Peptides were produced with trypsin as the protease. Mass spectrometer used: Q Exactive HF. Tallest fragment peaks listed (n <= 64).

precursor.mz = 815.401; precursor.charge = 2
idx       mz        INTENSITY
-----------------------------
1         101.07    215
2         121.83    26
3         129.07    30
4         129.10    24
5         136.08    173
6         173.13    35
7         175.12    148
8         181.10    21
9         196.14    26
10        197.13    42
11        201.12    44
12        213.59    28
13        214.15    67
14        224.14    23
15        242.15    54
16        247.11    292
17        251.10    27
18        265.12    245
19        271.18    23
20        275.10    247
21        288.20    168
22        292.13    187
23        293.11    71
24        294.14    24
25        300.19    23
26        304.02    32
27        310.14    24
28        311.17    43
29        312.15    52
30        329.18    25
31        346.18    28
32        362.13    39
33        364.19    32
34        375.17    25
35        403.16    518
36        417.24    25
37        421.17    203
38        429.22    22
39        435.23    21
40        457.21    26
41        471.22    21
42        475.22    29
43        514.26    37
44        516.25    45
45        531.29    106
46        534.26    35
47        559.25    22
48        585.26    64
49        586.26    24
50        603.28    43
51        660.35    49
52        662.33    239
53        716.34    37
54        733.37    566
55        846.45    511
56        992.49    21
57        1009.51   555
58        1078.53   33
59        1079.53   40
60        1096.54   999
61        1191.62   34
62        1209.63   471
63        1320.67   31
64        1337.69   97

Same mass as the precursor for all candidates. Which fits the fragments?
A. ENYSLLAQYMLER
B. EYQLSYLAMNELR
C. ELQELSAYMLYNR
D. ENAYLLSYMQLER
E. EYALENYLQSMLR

EYQLSYLAMNELR, listed as B.

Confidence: secure, 99%
Fragment assignments:
101.07  Imm-Q
136.08  Imm-Y
173.13  LS-CO internal
175.12  y1
201.12  LS internal
214.15  QL-CO internal
242.15  QL internal
251.10  SY internal
265.12  a2
271.18  y2-NH3
275.10  b2-H2O
288.20  y2
292.13  YQ internal
293.11  b2
311.17  QLS-H2O internal
329.18  QLS internal
346.18  LSY-H2O internal
364.19  LSY internal
403.16  b3-H2O
417.24  y3
421.17  b3
435.23  SYLA internal
514.26  y4-NH3
516.25  b4-H2O
531.29  y4
534.26  b4
603.28  b5-H2O
660.35  y11-H2O++
662.33  y5
716.34  y6-NH3
733.37  y6
846.45  y7
992.49  y8-NH3
1009.51  y8
1078.53  y9-H2O
1079.53  y9-NH3
1096.54  y9
1191.62  y10-H2O
1209.63  y10
1320.67  y11-NH3
1337.69  y11